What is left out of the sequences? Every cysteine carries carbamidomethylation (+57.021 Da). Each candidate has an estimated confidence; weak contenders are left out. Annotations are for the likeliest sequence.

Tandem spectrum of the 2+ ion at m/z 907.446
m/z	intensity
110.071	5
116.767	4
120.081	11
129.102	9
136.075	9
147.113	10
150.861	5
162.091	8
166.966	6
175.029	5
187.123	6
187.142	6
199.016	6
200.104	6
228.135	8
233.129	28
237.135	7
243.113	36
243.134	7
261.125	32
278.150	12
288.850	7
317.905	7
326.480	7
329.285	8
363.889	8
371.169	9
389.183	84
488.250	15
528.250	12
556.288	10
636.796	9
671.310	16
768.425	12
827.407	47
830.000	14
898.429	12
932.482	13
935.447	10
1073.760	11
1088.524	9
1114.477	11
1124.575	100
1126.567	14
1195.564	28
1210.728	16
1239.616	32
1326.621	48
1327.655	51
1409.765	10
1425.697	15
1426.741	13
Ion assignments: 1124.575 [y10+]; 389.183 [b3+]; 1326.621 [y12+]; 827.407 [y7+]; 243.113 [b2-H2O+]; 1239.616 [y11+]; 261.125 [b2+]; 233.129 [a2+]; 671.310 [y5+]; 488.250 [b4+]; 1425.697 [y13+]; 898.429 [precursor-H2O++]; 120.081 [imm(F)]; 556.288 [y4+]; 371.169 [b3-H2O+]; 228.135 [QV internal]; 162.091 [a1+]; 200.104 [AQ internal]
Proposed sequence: (+42.01)-FAQVSDPTVGVDFFSR (99%)
Modified residues: acetylation on the N-terminus | Molecular formula: C83H120N20O26 | Monoisotopic mass: 1812.8683 Da | Protein match: Ras-related protein Rab-39B (RAB39B, Q96DA2) | Location: 33-48

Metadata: The biological material was derived from Homo sapiens. The protein sample was treated with trypsin for digestion. Fragmentation method: HCD.